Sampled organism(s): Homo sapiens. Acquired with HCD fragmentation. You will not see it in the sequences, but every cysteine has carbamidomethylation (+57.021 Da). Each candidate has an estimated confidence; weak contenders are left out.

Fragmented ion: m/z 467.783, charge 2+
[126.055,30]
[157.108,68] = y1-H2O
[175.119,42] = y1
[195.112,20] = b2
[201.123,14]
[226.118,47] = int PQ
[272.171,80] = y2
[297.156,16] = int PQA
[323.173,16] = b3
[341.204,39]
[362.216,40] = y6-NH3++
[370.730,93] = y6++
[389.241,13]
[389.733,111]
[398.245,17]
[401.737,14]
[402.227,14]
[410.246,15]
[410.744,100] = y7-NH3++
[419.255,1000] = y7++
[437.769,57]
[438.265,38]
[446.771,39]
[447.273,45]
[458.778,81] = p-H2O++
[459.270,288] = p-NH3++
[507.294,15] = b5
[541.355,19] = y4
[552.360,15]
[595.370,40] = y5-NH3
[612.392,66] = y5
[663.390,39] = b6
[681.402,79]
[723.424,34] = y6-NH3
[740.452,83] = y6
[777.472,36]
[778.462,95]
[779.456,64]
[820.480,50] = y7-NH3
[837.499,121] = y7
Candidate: PPQALRPR
Certainty: 99%
PTMs: none; Elemental formula: C41H71N15O10; Cleavages seen: 7 of 7; Protein: Chloride channel CLIC-like protein 1 (CLCC1, Q96S66); Residues: 370-377; Taxon: Homo sapiens